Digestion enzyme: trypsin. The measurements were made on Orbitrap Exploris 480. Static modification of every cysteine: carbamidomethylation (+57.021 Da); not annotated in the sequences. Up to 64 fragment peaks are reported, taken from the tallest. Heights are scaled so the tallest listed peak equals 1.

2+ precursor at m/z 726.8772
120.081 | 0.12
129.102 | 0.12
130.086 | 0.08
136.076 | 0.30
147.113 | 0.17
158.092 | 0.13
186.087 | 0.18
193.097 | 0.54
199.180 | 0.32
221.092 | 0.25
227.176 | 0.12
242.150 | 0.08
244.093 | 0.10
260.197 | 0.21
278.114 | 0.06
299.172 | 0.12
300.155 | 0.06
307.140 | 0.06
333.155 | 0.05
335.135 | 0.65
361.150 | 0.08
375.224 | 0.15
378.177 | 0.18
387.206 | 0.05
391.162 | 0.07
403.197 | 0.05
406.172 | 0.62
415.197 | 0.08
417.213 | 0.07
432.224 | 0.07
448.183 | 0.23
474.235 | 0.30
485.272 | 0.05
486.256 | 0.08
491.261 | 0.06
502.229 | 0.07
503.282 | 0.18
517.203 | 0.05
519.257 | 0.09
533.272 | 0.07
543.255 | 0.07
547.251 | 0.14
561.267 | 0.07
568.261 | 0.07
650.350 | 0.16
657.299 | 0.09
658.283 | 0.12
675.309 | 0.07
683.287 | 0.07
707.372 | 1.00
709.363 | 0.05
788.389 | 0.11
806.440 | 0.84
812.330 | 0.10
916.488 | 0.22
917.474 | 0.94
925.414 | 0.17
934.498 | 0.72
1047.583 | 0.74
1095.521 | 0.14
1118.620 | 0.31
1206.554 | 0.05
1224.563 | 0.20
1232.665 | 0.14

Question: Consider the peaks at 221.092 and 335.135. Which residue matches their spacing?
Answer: Observed 114.043, residue mass 114.043, matched to asparagine (N).

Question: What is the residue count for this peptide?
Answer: Length: 13 residues.

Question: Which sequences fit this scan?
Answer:
#1 GYNAIQVGFQDIK, probability 99%

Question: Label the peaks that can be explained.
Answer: 147.113 y1, 260.197 y2, 375.224 y3, 503.282 y4, 650.350 y5, 707.372 y6, 806.440 y7, 934.498 y8, 1047.583 y9, 1118.620 y10, 1232.665 y11, 221.092 b2, 335.135 b3, 406.172 b4, 519.257 b5, 129.102 y1-H2O, 130.086 y1-NH3, 485.272 y4-H2O, 486.256 y4-NH3, 916.488 y8-H2O, 917.474 y8-NH3, 502.229 b5-NH3, 193.097 a2, 307.140 a3, 378.177 a4, 491.261 a5, 158.092 internal-NA-CO, 186.087 internal-NA, 242.150 internal-IQ, 244.093 internal-QD, 278.114 internal-YN, 299.172 internal-NAI, 333.155 internal-GFQ, 391.162 internal-FQD, 432.224 internal-QVGF, 448.183 internal-GFQD, 120.081 Imm-F, 136.076 Imm-Y